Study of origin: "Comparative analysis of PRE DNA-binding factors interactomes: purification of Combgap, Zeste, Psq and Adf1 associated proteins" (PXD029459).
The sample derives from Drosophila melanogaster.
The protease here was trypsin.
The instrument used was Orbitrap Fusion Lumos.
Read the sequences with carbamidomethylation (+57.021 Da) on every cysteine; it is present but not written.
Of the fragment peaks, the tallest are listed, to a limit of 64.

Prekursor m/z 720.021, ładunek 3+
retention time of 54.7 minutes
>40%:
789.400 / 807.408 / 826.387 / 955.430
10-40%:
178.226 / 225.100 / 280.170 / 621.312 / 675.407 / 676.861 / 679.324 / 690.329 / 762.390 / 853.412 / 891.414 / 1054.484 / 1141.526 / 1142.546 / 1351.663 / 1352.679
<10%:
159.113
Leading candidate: SHPAEVSVPLSVEFDEM(+15.99)IR
Posterior probability: 0.90
Modifications: oxidation on M17
Calculated monoisotopic mass: 2157.0412 Da
Share of listed intensity explained: 78%
Cleavages seen: 8 of 18
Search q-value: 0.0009
Organism: Drosophila melanogaster
Peak labels:
* 225.10 = b(2)
* 621.31 = b(6)
* 679.32 = y(5)
* 690.33 = b(7)-H2O
* 762.39 = y(6)-CH4SO
* 789.40 = b(8)-H2O
* 807.41 = b(8)
* 826.39 = y(6)
* 853.41 = b(16)-H2O^2
* 955.43 = y(7)
* 1054.48 = y(8)
* 1141.53 = y(9)
* 1351.66 = y(11)